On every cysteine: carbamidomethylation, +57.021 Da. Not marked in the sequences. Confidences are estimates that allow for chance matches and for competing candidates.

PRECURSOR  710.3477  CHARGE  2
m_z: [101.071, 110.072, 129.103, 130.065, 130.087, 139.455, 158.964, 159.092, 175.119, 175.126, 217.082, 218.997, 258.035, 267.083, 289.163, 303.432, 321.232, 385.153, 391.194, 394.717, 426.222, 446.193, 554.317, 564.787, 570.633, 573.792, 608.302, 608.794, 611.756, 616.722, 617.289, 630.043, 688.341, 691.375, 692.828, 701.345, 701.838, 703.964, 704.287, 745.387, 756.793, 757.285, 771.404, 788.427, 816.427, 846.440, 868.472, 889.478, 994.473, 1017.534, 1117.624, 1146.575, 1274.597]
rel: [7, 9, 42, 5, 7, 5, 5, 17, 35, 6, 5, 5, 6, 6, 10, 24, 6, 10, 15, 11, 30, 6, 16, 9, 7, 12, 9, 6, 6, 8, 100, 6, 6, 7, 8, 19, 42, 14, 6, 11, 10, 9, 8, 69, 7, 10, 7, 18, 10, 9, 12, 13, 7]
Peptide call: WSEQTPHKHNR (secure)
Elemental formula: C61H90N22O18
Monoisotopic mass: 1418.6803 Da
Ions assigned:
788.427	y6
701.838	parent-NH3++
175.119	y1
426.222	y3
701.345	parent-H2O++
889.478	y7
159.092	imm. W
554.317	y4
1146.575	y9
573.792	y9++
394.717	y6++
289.163	y2
385.153	b3-H2O
994.473	b8
110.072	imm. H
1017.534	y8
564.787	y9-H2O++
608.302	y10-H2O++
771.404	y6-NH3
101.071	imm. Q
691.375	y5
608.794	y10-NH3++
217.082	internal SE

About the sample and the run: Digestion of the proteins employed trypsin. Acquired on Q Exactive HF-X.